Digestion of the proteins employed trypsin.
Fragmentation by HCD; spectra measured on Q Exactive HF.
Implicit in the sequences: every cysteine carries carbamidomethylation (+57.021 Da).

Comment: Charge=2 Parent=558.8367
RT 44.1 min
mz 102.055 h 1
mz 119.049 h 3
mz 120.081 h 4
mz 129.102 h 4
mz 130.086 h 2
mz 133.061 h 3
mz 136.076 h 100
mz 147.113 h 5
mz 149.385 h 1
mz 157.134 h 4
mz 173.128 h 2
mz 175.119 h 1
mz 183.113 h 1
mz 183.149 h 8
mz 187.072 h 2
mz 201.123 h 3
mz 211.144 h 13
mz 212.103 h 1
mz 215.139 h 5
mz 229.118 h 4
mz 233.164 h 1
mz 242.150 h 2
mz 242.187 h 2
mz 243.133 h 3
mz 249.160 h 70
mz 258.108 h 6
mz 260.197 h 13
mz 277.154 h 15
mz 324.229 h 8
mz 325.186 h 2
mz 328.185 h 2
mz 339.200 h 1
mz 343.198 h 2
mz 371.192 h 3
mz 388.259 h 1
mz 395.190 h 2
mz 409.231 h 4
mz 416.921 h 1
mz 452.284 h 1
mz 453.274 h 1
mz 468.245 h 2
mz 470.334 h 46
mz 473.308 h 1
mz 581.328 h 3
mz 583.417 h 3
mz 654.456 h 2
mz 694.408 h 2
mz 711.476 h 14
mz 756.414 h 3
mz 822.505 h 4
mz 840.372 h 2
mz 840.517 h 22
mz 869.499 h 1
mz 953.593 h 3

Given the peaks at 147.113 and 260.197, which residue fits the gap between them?
They sit 113.084 apart, and that matches leucine or isoleucine (L/I) (residue mass 113.084).

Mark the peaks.
147.113 y(1) +K; 260.197 y(2) +L; 470.334 y(4) +PI; 583.417 y(5) +I; 654.456 y(6) +A; 711.476 y(7) +G; 840.517 y(8) +E; 953.593 y(9) +L; 277.154 b(2) +YL; 129.102 y(1)-H2O; 130.086 y(1)-NH3; 242.187 y(2)-H2O; 822.505 y(8)-H2O; 249.160 a(2); 183.149 internal IP-CO; 187.072 internal EG; 211.144 internal IP; 215.139 internal LE-CO; 242.150 internal GAI; 243.133 internal LE; 258.108 internal EGA; 324.229 internal IPI; 339.200 internal GAIP; 371.192 internal LEGA; 102.055 imm. E; 136.076 imm. Y

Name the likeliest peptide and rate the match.
YLEGAIPILK 0.99

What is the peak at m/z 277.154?
Identity of m/z 277.154: b(2) - the first 2 residues (YL), charge 1+.

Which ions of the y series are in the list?
y1, y2, y4, y5, y6, y7, y8 and y9.

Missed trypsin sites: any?
Missed cleavages: none.

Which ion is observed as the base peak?
m/z 136.076, ion imm. Y, the immonium ion of tyrosine.